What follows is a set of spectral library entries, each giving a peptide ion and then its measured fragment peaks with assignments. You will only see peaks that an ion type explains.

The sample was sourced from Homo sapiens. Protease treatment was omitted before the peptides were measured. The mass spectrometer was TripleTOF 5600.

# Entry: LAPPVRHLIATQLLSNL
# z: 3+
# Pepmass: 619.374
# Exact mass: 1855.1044
110.072 = 353 immonium H
132.100 = 221 y1
157.137 = 416 a2
229.122 = 182 y2-NH3
246.150 = 215 y2
316.145 = 161 y3-NH3
333.187 = 159 y3
442.776 = 339 b8++
490.304 = 141 b9-H2O++
534.846 = 262 b10++
640.375 = 149 b12-H2O++
649.397 = 747 b12++
700.423 = 451 internal PPVRHL
705.939 = 999 b13++
762.479 = 431 b14++
771.451 = 308 y7-NH3
771.463 = 214 b7
797.001 = 152 b15-H2O++
805.992 = 277 b15++
827.990 = 153 y15-NH3++
863.510 = 189 y16-NH3++
884.548 = 500 b8
997.634 = 301 b9
1067.650 = 190 y10-H2O
1085.690 = 152 y10
1151.698 = 322 b11-H2O
1297.820 = 399 b12
1410.859 = 350 b13
1523.995 = 185 b14
1725.016 = 311 b16
END
Certainty: almost certain, 99%

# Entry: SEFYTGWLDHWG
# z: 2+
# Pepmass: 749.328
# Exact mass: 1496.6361
110.072 = 382 immonium H
120.083 = 861 immonium F
136.076 = 672 immonium Y
189.088 = 447 a2
217.082 = 999 b2
262.116 = 76 y2
364.149 = 129 b3
366.171 = 127 internal LDH
399.181 = 327 y3
514.209 = 114 y4
527.213 = 90 b4
552.260 = 111 internal WLDH
609.276 = 120 y5-H2O
627.287 = 290 y5
795.355 = 91 y6-H2O
813.378 = 117 y6
870.389 = 175 y7
971.432 = 275 y8
1134.500 = 86 y9
1263.563 = 74 y10-H2O
1281.561 = 180 y10
END
Certainty: almost certain, 99%